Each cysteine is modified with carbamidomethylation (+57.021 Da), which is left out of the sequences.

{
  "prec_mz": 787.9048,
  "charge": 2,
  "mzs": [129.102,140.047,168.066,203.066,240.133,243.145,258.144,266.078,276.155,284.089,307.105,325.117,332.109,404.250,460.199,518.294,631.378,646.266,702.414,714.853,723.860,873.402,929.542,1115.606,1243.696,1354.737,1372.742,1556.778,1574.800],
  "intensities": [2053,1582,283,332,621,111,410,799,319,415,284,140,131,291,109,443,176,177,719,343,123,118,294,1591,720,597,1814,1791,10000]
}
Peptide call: SDEKGENIALNKEK (firm)
Theoretical neutral mass: 1573.7948 Da; Share of listed intensity explained: 77%; Order not shown by the fragments: S1-D2, G5-E6, N7-I8
Peak labels:
| m/z | ion |
|---|---|
| 129.102 | y1-H2O |
| 203.066 | b2 |
| 258.144 | y2-H2O |
| 276.155 | y2 |
| 332.109 | b3 |
| 404.250 | y3 |
| 518.294 | y4 |
| 631.378 | y5 |
| 646.266 | b6 |
| 702.414 | y6 |
| 714.853 | b13(2+) |
| 873.402 | b8 |
| 929.542 | y8 |
| 1115.606 | y10 |
| 1243.696 | y11 |
| 1354.737 | y12-H2O |
| 1372.742 | y12 |
| 1574.800 | p |

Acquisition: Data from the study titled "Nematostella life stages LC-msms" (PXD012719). Taxon: Nematostella vectensis. Protease: trypsin. For these measurements the instrument was Q Exactive. Peaks come from MaxQuant's processed lists, in which most multiply charged fragments are given as 1+.